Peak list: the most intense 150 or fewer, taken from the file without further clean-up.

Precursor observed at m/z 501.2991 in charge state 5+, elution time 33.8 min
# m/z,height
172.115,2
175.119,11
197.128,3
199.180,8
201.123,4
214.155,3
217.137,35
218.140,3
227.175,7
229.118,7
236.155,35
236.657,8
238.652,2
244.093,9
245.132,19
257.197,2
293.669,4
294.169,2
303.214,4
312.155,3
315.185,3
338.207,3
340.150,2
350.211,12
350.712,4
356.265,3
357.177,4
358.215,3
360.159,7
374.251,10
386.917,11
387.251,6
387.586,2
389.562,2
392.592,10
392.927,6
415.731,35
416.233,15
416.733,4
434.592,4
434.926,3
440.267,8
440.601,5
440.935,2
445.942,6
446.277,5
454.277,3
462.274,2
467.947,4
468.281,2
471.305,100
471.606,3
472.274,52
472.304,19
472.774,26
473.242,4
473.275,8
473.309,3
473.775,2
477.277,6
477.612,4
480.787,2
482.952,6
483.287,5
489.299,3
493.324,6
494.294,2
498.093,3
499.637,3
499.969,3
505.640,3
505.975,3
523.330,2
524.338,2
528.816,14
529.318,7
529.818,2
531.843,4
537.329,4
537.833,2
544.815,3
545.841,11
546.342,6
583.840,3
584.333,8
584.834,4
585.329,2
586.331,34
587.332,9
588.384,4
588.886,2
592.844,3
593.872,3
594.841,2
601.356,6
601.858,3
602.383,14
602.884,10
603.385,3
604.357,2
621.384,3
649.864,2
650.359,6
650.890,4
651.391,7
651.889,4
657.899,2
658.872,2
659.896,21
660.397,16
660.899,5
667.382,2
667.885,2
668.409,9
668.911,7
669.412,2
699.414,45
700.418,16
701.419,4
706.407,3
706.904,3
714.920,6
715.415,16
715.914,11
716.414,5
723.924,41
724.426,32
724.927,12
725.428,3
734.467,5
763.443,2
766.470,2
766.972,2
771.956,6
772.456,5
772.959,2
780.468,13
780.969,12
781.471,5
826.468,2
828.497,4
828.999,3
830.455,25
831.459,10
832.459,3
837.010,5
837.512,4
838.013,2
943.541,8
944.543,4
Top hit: KKVHQLKDLLDQILMLDPAKR, probability 0.99
PTMs: none
Formula: C112H196N32O30S
Mass error: +3.0 ppm
Intensity explained: 85%
Cleavages seen: 18 of 20
Protein's organism: Homo sapiens
Measured neutral mass: 2501.459 Da
Order taken from the database: K7-D8
Interpreted peaks:
175.119 y1
303.214 y2
374.251 y3
471.305 y4
236.155 y4(2+)
586.331 y5
293.669 y5(2+)
699.414 y6
350.211 y6(2+)
830.455 y7
415.731 y7(2+)
943.541 y8
472.274 y8(2+)
315.185 y8(3+)
528.816 y9(2+)
592.844 y10(2+)
650.359 y11(2+)
706.904 y12(2+)
471.606 y12(3+)
763.443 y13(2+)
257.197 b2
356.265 b3
493.324 b4
621.384 b5
734.467 b6
489.299 b8(2+)
545.841 b9(2+)
602.383 b10(2+)
659.896 b11(2+)
440.267 b11(3+)
723.924 b12(2+)
482.952 b12(3+)
780.468 b13(2+)
837.010 b14(2+)
454.277 y4-17
583.840 y10-18(2+)
584.333 y10-17(2+)
238.652 b4-17(2+)
604.357 b5-17
480.787 b8-17(2+)
537.329 b9-17(2+)
593.872 b10-17(2+)
650.890 b11-18(2+)
714.920 b12-18(2+)
715.415 b12-17(2+)
771.956 b13-17(2+)
828.497 b14-17(2+)
199.180 int(LL-28)
201.123 int(DL-28)
217.137 int(LM-28)
227.175 int(LL)
229.118 int(DL)
244.093 int(DQ)
245.132 int(LM)
357.177 int(LDQ)
358.215 int(ILM)
360.159 int(MLD)
473.242 int(LMLD)
218.140 int(LM-28) M+1
236.657 y4(2+) M+1
294.169 y5(2+) M+1
350.712 y6(2+) M+1
416.233 y7(2+) M+1
416.733 y7(2+) M+2
440.601 b11(3+) M+1
440.935 b11(3+) M+2
472.304 y4 M+1
472.774 y8(2+) M+1
473.275 y8(2+) M+2
473.775 y8(2+) M+3
483.287 b12(3+) M+1
529.318 y9(2+) M+1
529.818 y9(2+) M+2
537.833 b9-17(2+) M+1
546.342 b9(2+) M+1
584.834 y10-17(2+) M+1
587.332 y5 M+1
602.884 b10(2+) M+1
603.385 b10(2+) M+2
651.391 b11-18(2+) M+1
651.889 b11-18(2+) M+2
660.397 b11(2+) M+1
660.899 b11(2+) M+2
700.418 y6 M+1
701.419 y6 M+2
715.914 b12-17(2+) M+1
716.414 b12-17(2+) M+2
724.426 b12(2+) M+1
724.927 b12(2+) M+2
725.428 b12(2+) M+3
772.456 b13-17(2+) M+1
772.959 b13-17(2+) M+2
780.969 b13(2+) M+1
781.471 b13(2+) M+2
828.999 b14-17(2+) M+1
831.459 y7 M+1
832.459 y7 M+2
837.512 b14(2+) M+1
838.013 b14(2+) M+2
944.543 y8 M+1

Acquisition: organism=Homo sapiens. Recorded for this sample: strain: HEK293T; material: cells; treatment: control immunoprecipitation. Protein digestion was performed with trypsin. The data were collected using HCD fragmentation.